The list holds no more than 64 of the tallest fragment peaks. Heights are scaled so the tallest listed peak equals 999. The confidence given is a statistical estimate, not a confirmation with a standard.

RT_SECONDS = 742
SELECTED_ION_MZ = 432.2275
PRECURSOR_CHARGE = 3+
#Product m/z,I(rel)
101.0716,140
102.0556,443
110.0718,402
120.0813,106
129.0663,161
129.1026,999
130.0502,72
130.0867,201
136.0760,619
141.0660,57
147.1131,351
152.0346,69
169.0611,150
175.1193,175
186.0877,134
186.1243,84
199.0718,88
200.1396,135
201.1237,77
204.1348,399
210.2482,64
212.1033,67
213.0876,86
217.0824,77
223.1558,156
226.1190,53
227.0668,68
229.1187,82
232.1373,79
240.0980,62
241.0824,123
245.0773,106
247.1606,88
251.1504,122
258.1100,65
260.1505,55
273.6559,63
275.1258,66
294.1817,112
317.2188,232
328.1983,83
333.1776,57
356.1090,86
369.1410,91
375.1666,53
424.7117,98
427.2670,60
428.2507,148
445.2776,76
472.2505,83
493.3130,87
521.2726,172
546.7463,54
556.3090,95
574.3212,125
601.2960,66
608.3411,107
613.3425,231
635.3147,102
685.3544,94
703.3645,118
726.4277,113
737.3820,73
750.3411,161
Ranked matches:
#1 AKQYTEEQLGK (0.99)
Modifications: none
Elemental formula: C56H91N15O20
Calculated mass: 1293.6565 Da
Precursor mass error: +3.2 ppm
Bond coverage: 8 of 10
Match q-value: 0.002
Protein: Endophilin-B1-like isoform X1 (LOC116304926, A0A6P8IU63)
Residues: 34-44
Neutral mass: 1293.661 Da
Residues whose order the peaks leave open: A1-K2, Y4-T5
Peak assignments: 101.0716 immonium Q | 102.0556 immonium E | 129.1026 y1-H2O | 130.0867 y1-NH3 | 136.0760 immonium Y | 147.1131 y1 | 186.1243 y2-H2O | 200.1396 b2 | 204.1348 y2 | 317.2188 y3 | 328.1983 b3 | 427.2670 y4-H2O | 428.2507 y4-NH3 | 445.2776 y4 | 521.2726 int KQYT | 556.3090 y5-H2O | 574.3212 y5 | 685.3544 y6-H2O | 703.3645 y6

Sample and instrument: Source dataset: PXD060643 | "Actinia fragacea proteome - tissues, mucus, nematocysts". The analysed material came from Actinia fragacea. Sample details: extract: SDT buffer protein extract, trypsin digest. Cleaved with trypsin. Instrument: Q Exactive HF; fragmentation: HCD.